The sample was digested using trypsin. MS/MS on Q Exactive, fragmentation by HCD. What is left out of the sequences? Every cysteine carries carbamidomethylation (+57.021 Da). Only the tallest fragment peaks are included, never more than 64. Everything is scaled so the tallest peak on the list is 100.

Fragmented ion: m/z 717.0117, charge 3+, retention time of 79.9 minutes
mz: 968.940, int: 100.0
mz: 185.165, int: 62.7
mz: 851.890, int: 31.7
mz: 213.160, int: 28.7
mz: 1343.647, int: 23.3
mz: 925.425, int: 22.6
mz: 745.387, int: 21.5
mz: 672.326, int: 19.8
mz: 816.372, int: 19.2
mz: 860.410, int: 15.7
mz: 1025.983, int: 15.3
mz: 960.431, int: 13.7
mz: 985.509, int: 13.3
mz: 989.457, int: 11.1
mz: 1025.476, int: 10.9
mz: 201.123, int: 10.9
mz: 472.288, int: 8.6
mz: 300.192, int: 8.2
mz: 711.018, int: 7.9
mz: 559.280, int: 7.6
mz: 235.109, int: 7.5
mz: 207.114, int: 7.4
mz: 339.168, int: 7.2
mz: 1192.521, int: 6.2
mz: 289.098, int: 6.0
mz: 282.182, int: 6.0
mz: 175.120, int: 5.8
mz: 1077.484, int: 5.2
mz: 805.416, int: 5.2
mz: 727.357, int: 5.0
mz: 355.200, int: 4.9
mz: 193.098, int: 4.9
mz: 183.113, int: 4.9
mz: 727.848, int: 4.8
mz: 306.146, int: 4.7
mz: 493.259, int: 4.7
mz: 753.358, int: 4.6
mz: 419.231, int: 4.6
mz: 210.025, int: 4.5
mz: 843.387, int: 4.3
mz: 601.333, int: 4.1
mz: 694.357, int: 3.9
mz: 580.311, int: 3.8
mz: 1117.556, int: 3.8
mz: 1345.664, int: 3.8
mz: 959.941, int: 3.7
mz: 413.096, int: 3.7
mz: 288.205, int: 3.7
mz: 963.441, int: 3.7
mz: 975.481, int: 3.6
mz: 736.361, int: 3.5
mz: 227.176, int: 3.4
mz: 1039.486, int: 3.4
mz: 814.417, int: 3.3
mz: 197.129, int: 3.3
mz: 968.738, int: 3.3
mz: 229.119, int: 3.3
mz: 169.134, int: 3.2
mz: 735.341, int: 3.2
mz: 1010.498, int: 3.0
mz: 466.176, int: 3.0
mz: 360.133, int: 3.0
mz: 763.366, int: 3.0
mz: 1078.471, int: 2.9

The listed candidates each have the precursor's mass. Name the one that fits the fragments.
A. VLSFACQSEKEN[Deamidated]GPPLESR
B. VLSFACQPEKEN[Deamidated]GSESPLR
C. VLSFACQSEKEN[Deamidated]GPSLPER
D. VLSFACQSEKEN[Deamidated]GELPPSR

Candidate B, VLSFACQPEKEN[Deamidated]GSESPLR. The counts of b and y ions that match are 12 for A, 19 for B, 12 for C and 11 for D.

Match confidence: 0.99
Marked peaks:
  175.120 y1
  288.205 y2
  472.288 y4
  601.333 y5
  745.387 y7
  860.410 y8
  989.457 y9
  1117.556 y10
  559.280 y10^2+
  1343.647 y12
  672.326 y12^2+
  736.361 y13^2+
  816.372 y14^2+
  851.890 y15^2+
  925.425 y16^2+
  968.940 y17^2+
  1025.476 y18^2+
  213.160 b2
  300.192 b3
  843.387 y8-17
  727.357 y13-18^2+
  727.848 y13-17^2+
  959.941 y17-18^2+
  960.431 y17-17^2+
  282.182 b3-18
  185.165 a2
  711.018 precursor-18^3+
  183.113 LS-18 internal
  201.123 LS internal
  207.114 SF-28 internal
  235.109 SF internal
  289.098 CQ internal
  306.146 SFA internal
  355.200 PEK internal
  360.133 ACQ internal
  419.231 LSFA internal
  466.176 SFAC internal
  1025.983 y18^2+ isotope